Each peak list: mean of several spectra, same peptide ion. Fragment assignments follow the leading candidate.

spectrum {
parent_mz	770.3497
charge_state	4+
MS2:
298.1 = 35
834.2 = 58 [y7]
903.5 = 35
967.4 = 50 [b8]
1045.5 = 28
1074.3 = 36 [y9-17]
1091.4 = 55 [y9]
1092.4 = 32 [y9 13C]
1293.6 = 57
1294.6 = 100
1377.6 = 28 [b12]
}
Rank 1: KHNEVETEPLAEPAEEAIQEDGDQEDR - 60%

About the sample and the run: The sample was obtained from Zea mays. The data were collected using HCD fragmentation. Fragments were measured at unit resolution, so match them within 0.5 m/z.